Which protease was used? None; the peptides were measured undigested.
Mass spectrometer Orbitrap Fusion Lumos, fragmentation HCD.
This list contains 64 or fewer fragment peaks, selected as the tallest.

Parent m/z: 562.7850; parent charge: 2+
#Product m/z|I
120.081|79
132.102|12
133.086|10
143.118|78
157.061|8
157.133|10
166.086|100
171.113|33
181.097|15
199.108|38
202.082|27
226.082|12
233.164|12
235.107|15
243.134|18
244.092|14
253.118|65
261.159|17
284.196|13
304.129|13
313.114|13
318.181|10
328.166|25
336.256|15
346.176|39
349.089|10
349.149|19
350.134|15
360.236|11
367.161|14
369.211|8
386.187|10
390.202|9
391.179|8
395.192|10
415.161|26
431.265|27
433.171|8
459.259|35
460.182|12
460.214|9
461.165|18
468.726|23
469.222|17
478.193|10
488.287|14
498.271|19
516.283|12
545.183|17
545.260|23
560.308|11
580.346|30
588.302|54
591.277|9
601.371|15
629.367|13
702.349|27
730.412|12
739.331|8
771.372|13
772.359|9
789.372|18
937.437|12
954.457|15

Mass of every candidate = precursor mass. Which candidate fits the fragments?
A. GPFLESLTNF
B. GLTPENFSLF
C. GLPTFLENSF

GLPTFLENSF, labeled C.

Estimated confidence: 99%
Fragment annotation: 120.081 -> imm(F), 143.118 -> a(2), 166.086 -> y(1), 171.113 -> b(2), 235.107 -> y(2)-H2O, 253.118 -> y(2), 328.166 -> internal PTF-H2O, 346.176 -> internal PTF, 349.149 -> y(3)-H2O, 350.134 -> y(3)-NH3, 367.161 -> y(3), 369.211 -> b(4), 390.202 -> internal FLE, 459.259 -> internal LPTF, 478.193 -> y(4)-H2O, 488.287 -> a(5), 498.271 -> b(5)-H2O, 516.283 -> b(5), 588.302 -> internal PTFLE, 591.277 -> y(5)-H2O, 601.371 -> a(6), 629.367 -> b(6), 702.349 -> internal PTFLEN, 739.331 -> y(6)-NH3, 937.437 -> y(8)-NH3, 954.457 -> y(8)